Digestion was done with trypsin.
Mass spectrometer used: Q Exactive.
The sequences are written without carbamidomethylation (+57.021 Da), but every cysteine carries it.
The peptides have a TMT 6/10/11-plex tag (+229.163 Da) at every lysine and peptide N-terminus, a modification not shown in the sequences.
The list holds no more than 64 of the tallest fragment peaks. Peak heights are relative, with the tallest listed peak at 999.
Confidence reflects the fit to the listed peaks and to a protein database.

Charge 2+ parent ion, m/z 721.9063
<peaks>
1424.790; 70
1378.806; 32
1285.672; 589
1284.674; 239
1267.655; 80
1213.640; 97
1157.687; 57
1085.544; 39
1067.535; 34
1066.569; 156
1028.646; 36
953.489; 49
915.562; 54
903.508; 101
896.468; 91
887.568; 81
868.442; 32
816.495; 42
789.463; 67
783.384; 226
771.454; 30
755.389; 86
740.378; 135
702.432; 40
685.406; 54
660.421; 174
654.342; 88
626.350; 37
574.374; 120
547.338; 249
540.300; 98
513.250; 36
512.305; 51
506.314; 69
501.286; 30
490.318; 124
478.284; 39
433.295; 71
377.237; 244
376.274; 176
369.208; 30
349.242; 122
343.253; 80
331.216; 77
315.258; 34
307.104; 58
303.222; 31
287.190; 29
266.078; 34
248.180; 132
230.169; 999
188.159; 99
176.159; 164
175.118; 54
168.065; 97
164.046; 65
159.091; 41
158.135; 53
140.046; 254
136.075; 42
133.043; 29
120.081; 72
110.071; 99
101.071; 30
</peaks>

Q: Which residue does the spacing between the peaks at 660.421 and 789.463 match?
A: It works out to 129.042, which fits glutamate (E) (residue mass 129.043).

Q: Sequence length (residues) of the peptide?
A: 9 amino acid residues.

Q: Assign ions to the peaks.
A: 376.27 -> y1; 433.30 -> y2; 490.32 -> y3; 547.34 -> y4; 660.42 -> y5; 789.46 -> y6; 903.51 -> y7; 1066.57 -> y8; 377.24 -> b1; 540.30 -> b2; 654.34 -> b3; 783.38 -> b4; 896.47 -> b5; 953.49 -> b6; 1067.54 -> b8; 771.45 -> y6-18; 349.24 -> a1; 512.31 -> a2; 626.35 -> a3; 755.39 -> a4; 120.08 -> immonium F; 136.08 -> immonium Y; 230.17 -> whole tag

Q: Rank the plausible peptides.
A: FYNELGGGK (99%)

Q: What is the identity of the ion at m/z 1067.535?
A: mz=1067.535; ion=b8; description=the first 8 residues (FYNELGGG), charge 1+

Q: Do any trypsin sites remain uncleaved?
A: No, none.

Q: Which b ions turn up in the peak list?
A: b1, b2, b3, b4, b5, b6 and b8.